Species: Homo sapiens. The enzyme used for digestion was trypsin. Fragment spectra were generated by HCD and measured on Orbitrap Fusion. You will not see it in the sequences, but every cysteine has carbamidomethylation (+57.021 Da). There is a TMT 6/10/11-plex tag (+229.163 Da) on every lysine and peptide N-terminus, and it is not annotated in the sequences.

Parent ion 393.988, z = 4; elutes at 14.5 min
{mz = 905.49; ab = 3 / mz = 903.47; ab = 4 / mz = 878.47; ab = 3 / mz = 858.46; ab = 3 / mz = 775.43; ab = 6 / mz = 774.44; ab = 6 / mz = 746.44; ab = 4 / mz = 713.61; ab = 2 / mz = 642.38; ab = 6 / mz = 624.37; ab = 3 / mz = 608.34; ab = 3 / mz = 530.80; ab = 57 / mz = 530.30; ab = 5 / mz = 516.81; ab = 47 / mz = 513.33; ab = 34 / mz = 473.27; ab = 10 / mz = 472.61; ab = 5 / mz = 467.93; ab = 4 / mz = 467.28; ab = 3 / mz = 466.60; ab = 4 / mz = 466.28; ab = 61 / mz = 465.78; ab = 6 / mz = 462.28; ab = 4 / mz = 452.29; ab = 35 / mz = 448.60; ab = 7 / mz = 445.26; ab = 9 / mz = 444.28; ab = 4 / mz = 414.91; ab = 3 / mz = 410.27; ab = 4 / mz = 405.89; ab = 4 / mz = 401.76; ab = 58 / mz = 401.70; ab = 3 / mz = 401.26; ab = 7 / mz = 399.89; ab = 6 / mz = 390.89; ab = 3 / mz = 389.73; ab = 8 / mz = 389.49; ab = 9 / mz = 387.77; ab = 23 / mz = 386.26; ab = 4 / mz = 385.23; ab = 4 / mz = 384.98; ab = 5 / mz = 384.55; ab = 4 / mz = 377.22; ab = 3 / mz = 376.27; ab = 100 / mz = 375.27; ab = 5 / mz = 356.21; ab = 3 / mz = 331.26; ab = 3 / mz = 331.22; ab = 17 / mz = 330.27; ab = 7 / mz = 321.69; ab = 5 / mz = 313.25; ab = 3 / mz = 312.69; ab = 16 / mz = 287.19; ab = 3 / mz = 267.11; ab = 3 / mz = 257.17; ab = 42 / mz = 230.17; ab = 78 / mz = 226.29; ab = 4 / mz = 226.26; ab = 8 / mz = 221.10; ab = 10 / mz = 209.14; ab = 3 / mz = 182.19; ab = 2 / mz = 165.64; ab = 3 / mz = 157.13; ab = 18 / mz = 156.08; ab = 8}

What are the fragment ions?
| m/z | ion |
|---|---|
| 230.17 | whole tag |
| 257.17 | y2^2 |
| 267.11 | internal EH |
| 312.69 | y3-H2O^2 |
| 321.69 | y3^2 |
| 331.22 | b1 |
| 376.27 | y1 |
| 389.49 | precursor-H2O^4 |
| 389.73 | precursor-NH3^4 |
| 399.89 | b6^3 |
| 401.76 | b3^2 |
| 414.91 | y6^3 |
| 445.26 | b2 |
| 466.28 | b4^2 |
| 513.33 | y2 |
| 530.80 | b5^2 |
| 624.37 | y3-H2O |
| 642.38 | y3 |

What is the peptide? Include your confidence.
TNKEEHK
Reliability: 99%

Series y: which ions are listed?
y1, y2, y3 and y6.

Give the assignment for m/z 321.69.
Ion: y3^2. m/z: 321.69. Corresponds to the last 3 residues (EHK), charge 2+.

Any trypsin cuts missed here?
Missed after K3; count 1.

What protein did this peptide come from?
Proliferation marker protein Ki-67 (MKI67, P46013), residues 3072 to 3078.